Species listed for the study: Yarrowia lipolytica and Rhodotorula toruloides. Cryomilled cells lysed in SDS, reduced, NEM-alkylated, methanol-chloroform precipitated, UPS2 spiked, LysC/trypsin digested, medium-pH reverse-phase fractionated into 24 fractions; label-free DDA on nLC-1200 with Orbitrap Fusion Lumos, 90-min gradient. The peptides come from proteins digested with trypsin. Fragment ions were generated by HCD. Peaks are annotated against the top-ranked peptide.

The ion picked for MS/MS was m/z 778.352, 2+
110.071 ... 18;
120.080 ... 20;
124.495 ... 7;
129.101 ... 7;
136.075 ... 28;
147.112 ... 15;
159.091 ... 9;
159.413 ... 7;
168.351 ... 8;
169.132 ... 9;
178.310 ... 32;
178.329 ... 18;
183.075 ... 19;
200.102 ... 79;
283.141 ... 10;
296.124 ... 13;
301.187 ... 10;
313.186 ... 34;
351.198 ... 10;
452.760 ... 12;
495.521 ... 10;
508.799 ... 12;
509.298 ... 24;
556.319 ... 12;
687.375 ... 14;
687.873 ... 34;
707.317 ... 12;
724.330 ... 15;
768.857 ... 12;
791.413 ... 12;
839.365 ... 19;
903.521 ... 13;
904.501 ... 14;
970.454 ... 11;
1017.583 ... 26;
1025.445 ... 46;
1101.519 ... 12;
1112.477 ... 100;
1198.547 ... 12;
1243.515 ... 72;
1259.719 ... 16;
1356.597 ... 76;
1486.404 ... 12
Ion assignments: 839.37 = y(6) | 1025.45 = y(7) | 1112.48 = y(8) | 1243.52 = y(9) | 1356.60 = y(10) | 200.10 = b(2) | 313.19 = b(3) | 707.32 = y(5)-NH3 | 183.08 = b(2)-NH3 | 136.08 = immonium Y | 159.09 = immonium W
ID: AQLMSWDEYAWR - 0.99
Modifications: none | Calculated monoisotopic mass: 1554.6925 Da | Matched intensity: 52% | Cleavages seen: 5 of 11 | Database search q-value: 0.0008 | Stretches of unproven order: A1-Q2, D7-R12